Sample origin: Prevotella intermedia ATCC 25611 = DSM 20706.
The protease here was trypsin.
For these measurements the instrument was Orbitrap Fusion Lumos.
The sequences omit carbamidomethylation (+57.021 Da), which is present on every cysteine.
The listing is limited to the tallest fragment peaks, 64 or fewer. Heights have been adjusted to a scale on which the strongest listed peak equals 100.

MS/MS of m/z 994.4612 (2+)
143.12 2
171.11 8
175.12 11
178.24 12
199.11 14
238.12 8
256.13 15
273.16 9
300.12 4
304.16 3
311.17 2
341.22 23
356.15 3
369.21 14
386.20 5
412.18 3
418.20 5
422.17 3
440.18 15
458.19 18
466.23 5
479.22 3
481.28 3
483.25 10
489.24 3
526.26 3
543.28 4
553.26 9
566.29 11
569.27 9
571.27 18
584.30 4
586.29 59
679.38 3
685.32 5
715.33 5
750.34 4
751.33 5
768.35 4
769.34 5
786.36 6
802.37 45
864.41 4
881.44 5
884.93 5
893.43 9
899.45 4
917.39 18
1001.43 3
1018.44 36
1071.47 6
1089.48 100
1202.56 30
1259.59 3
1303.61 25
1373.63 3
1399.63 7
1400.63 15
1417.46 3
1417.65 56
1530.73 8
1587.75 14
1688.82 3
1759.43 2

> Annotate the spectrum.
143.12 GI-CO internal; 171.11 GI internal; 175.12 y1; 199.11 PT internal; 238.12 PTG-H2O internal; 256.13 PTG internal; 300.12 b3; 304.16 y2; 369.21 PTGI internal; 386.20 TGIN internal; 412.18 EPAN internal; 418.20 y3; 440.18 b5-H2O; 458.19 b5; 483.25 PTGIN internal; 489.24 y4; 543.28 a6; 553.26 b6-H2O; 569.27 y5-NH3; 571.27 b6; 584.30 PTGINT internal; 586.29 y5; 685.32 b7; 715.33 y6; 768.35 b8-H2O; 769.34 b8-NH3; 786.36 b8; 802.37 y7; 881.44 b9-H2O; 884.93 y17-NH3 2+; 893.43 y17 2+; 899.45 b9; 917.39 y8; 1018.44 y9; 1071.47 y10-H2O; 1089.48 y10; 1202.56 y11; 1303.61 y12; 1399.63 y13-H2O; 1400.63 y13-NH3; 1417.65 y13; 1530.73 y14; 1587.75 y15

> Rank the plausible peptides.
{"SDPTGINTIATDSEPANER": "99%"}

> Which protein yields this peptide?
Peptidase M6 (CTM46_07925, A0A2D3LL59), residues 540 to 558 (shared; other genes: 10).

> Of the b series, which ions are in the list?
b3, b5, b6, b7, b8 and b9.

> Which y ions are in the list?
y1, y2, y3, y4, y5, y6, y7, y8, y9, y10, y11, y12, y13, y14, y15 and y17.

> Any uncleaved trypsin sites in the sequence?
Count: 0.